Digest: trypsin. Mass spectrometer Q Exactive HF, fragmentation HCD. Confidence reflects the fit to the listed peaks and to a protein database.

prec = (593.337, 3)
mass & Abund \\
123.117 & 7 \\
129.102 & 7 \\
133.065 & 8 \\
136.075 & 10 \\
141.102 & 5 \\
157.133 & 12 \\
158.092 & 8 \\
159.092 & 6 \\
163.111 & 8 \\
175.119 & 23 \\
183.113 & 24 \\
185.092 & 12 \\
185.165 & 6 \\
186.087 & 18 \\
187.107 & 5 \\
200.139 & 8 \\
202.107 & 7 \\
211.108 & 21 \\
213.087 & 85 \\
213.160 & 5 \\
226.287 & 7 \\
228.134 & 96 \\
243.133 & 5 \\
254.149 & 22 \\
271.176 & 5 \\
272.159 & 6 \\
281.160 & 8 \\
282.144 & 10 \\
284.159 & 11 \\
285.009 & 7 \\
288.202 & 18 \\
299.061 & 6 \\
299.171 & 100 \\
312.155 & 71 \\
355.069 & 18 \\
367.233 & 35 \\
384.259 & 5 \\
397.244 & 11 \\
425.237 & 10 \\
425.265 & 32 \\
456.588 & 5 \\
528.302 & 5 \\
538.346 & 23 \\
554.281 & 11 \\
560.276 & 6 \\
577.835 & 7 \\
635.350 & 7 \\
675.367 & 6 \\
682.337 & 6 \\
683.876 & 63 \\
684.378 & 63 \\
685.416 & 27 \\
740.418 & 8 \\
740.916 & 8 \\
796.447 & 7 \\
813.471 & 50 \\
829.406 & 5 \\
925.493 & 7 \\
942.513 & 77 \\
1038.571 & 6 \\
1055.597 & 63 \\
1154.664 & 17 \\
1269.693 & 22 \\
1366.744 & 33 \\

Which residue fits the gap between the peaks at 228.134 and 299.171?
With a residue mass of 71.037, alanine (A) matches the gap of 71.037.

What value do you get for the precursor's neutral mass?
Mass (neutral) 1776.989 Da, computed as (m/z − 1.00728) × 3.

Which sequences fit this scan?
#1 LNALPDVLEQFIHLR | confident, 99%

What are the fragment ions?
- 299.171: b3
- 228.134: b2
- 213.087: internal-PD
- 942.513: y7
- 312.155: internal-PDV
- 684.378: y11(2+) 13C
- 1055.597: y8
- 683.876: y11(2+)
- 813.471: y6
- 1366.744: y11
- 425.265: y3
- 685.416: y5
- 175.119: y1
- 538.346: y4
- 1269.693: y10
- 211.108: b2-NH3
- 288.202: y2
- 186.087: internal-NA
- 1154.664: y9
- 185.092: internal-PD-CO
- 554.281: internal-PDVLE
- 425.237: internal-LPDV
- 282.144: b3-NH3
- 200.139: a2
- 740.916: y12(2+) 13C
- 158.092: y1-NH3
- 740.418: y12(2+)
- 281.160: b3-H2O
- 925.493: y7-NH3
- 796.447: y6-NH3
- 577.835: y9(2+)
- 635.350: y10(2+)
- 185.165: internal-VL-CO
- 675.367: y11-NH3(2+)
- 1038.571: y8-NH3
- 682.337: internal-PDVLEQ
- 271.176: a3
- 528.302: y8(2+)
- 213.160: internal-VL
- 243.133: internal-LE

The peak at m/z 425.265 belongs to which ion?
The ion at m/z 425.265 is y3, corresponding to the last 3 residues (HLR), charge 1+.

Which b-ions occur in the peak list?
b2 and b3.

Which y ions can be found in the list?
y1, y2, y3, y4, y5, y6, y7, y8, y9, y10, y11 and y12.

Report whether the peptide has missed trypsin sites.
Zero missed sites.